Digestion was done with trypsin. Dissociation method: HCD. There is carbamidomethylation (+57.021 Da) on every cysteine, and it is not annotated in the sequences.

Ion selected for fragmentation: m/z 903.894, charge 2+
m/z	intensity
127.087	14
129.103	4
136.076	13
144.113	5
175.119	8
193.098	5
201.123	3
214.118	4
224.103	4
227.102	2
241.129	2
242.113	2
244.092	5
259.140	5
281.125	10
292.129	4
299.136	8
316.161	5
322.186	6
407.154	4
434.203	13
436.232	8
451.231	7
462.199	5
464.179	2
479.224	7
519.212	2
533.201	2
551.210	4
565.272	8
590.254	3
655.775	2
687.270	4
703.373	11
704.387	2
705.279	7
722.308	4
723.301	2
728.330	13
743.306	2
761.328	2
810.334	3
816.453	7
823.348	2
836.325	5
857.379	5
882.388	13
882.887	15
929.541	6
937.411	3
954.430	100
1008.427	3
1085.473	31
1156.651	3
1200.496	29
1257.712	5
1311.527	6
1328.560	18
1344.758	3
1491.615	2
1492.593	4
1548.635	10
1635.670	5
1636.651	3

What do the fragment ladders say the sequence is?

The precursor is at m/z 903.894, its charge is 2+, and its neutral mass is 1805.773 Da.

The y series goes from the C-terminus, and its starting value is water plus a proton (19.018):
y1 175.119: +156.101 = R
y2 322.186: +147.067 = F
y3 436.232: +114.046 = N
y4 565.272: +129.040 = E
y5 728.330: +163.058 = Y
y6 857.379: +129.049 = E
y7 954.430: +97.051 = P
y8 1085.473: +131.043 = M
y9 1200.496: +115.023 = D
y10 1328.560: +128.064 = Q
y11 1491.615: +163.055 = Y
y12 1548.635: +57.020 = G
y13 1635.670: +87.035 = S
Between the last y ion and the whole peptide (MH+): 171.11 = K with the terminal +43.01

b ions: N-terminus first, starting mass one proton (1.007):
b 259.140: +258.133 = a stretch of undetermined residues
b 316.161: +57.021 = G
b 479.224: +163.063 = Y
b 722.308: +243.084 = a gap that could be D + Q, or E + N, or G + W

The peptide matched here is (carb)-KSGYQDMPEYENFR; its mass is calculated as 1805.768 Da.

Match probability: 0.99
Marked peaks:
- imm Y, 136.076
- a1+, 144.113
- y1+, 175.119
- internal PE, 227.102
- b2-H2O+, 241.129
- b2-NH3+, 242.113
- internal QD, 244.092
- b2+, 259.140
- internal YQ, 292.129
- b3-NH3+, 299.136
- b3+, 316.161
- y2+, 322.186
- internal YQD, 407.154
- y3+, 436.232
- a4+, 451.231
- b4-NH3+, 462.199
- internal GYQD, 464.179
- b4+, 479.224
- y4+, 565.272
- b5-NH3+, 590.254
- y10-H2O++, 655.775
- b6-NH3+, 705.279
- b6+, 722.308
- y5+, 728.330
- b12++, 743.306
- b7-NH3+, 836.325
- y6+, 857.379
- y7-NH3+, 937.411
- y7+, 954.430
- y8+, 1085.473
- y9+, 1200.496
- y10-NH3+, 1311.527
- y10+, 1328.560
- y11+, 1491.615
- y12+, 1548.635
- y13+, 1635.670